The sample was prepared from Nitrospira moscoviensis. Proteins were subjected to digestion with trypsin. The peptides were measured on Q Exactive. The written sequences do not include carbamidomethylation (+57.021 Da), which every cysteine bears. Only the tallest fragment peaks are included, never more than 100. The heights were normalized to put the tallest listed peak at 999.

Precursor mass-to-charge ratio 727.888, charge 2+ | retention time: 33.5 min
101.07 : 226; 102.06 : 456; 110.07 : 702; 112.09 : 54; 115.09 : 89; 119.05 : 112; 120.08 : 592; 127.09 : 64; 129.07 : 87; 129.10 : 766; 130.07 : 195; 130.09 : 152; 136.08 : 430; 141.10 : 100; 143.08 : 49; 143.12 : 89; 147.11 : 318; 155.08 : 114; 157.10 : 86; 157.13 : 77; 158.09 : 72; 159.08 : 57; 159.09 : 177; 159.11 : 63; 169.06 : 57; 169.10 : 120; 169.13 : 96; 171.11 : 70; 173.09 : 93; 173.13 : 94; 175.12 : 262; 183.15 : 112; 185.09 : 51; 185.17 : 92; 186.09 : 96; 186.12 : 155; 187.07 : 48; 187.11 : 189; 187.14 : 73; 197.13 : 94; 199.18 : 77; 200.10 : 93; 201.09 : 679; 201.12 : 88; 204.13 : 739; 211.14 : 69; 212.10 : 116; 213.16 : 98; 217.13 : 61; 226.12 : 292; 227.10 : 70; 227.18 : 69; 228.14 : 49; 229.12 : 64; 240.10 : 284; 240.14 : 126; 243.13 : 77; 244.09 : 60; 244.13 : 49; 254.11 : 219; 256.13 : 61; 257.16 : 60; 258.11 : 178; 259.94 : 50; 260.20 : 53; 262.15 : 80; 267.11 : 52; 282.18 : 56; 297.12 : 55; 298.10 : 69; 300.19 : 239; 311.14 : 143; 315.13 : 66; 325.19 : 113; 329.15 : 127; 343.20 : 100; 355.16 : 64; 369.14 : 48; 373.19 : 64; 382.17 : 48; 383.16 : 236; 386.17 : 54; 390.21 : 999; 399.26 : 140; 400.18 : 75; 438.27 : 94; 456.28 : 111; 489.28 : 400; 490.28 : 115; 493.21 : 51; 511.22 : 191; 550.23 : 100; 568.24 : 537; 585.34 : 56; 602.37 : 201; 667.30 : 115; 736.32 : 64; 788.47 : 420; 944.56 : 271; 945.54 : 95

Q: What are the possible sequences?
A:
1. (-17.03)-QAAEQGVSVIVWGK [99%]

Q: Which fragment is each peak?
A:
101.07  imm. Q
102.06  imm. E
129.10  y1-H2O
130.09  y1-NH3
147.11  y1
155.08  a2
159.09  imm. W
186.12  y2-H2O
187.11  y2-NH3
204.13  y2
226.12  a3
244.13  int. GVS
254.11  b3
282.18  int. SVI-H2O
297.12  int. EQG-H2O
300.19  int. SVI
311.14  int. AEQ-H2O
315.13  int. EQG
329.15  int. AEQ
343.20  int. GVSV
355.16  a4
373.19  y3-NH3
383.16  b4
386.17  int. AEQG
390.21  y3
399.26  int. VSVI
400.18  int. AAEQ
489.28  y4
493.21  b5-H2O
511.22  b5
550.23  b6-H2O
568.24  b6
585.34  y5-NH3
602.37  y5
667.30  b7
788.47  y7
944.56  y9

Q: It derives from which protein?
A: Protein TolB (tolB, A0A0K2GGW8), residues 99 to 112.

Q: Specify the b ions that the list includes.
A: b3, b4, b5, b6 and b7.

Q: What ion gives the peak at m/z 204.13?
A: It is y2 at m/z 204.13: the last 2 residues (GK), charge 1+.

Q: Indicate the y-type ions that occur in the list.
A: y1, y2, y3, y4, y5, y7 and y9.